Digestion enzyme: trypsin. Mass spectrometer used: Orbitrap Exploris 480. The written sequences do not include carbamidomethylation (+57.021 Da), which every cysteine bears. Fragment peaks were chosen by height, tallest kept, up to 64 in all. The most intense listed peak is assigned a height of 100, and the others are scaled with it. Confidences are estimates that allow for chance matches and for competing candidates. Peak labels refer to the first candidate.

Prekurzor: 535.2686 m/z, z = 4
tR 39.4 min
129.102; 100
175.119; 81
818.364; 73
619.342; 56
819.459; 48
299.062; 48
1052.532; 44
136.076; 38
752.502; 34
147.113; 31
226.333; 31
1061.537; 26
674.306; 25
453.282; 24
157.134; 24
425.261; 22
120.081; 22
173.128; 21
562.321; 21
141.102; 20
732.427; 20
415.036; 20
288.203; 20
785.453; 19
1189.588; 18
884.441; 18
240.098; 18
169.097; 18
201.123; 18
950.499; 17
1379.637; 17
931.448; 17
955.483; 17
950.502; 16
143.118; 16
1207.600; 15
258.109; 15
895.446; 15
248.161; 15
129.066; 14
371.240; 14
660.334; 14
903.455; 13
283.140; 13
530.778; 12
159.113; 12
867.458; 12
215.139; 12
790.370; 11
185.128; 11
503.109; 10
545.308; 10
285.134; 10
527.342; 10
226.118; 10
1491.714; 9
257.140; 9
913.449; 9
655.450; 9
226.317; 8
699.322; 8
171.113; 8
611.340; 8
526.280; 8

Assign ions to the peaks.
y1 175.119
b8 818.364
y5 619.342
y7 819.459
y9-NH3 1061.537
b6 674.306
y3 425.261
a2 173.128
y4 562.321
y6 732.427
y2 288.203
y10-H2O 1189.588
b2 201.123
y8 950.499
b9 931.448
y10 1207.600
a9 903.455
y9-H2O^2+ 530.778
a8 790.370

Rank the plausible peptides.
TVRDSDSGLEQMSIGHHIR (fairly confident)

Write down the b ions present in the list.
b2, b6, b8 and b9.

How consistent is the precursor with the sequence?
The m/z should be 535.2656 in theory, so the error is +5.5 ppm.

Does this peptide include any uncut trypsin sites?
After R3; 1 in total.